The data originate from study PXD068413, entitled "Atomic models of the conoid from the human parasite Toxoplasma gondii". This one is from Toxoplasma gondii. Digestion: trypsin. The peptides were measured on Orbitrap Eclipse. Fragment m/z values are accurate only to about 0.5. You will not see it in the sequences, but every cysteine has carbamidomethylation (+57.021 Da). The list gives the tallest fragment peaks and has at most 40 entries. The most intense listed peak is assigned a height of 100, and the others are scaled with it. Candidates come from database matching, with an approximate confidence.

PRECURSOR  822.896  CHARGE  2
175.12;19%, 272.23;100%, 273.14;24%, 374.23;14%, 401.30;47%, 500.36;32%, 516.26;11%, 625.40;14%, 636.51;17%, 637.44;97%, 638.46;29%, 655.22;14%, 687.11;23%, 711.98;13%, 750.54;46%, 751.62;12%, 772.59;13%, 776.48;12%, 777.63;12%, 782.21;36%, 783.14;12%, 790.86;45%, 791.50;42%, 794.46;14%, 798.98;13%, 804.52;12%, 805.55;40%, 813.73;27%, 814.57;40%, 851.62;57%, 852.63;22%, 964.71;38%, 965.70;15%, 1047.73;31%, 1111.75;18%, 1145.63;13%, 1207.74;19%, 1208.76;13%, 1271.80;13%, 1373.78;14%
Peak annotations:
175.12 → y1
272.23 → y2
374.23 → b4
401.30 → y3
500.36 → y4
516.26 → b5-H2O
636.51 → y10²⁺
637.44 → y5
638.46 → y5 13C
687.11 → y11²⁺
750.54 → y6
751.62 → y6 13C
772.59 → y13²⁺
776.48 → b7-H2O
794.46 → b7
813.73 → precursor-H2O²⁺
851.62 → y7
852.63 → y7 13C
964.71 → y8
965.70 → y8 13C
1111.75 → y9
1145.63 → b10
1271.80 → y10
1373.78 → b12
Candidate peptides:
* TGNTCM[+15.9949]LTIHVEPR (confidence 0.99)
PTMs: oxidation on M6 | Theoretical neutral mass: 1643.7760 Da | Intensity explained: 65% | Bond coverage: 12 of 13 | Protein's organism: Toxoplasma gondii | Neutral mass: 1643.777 Da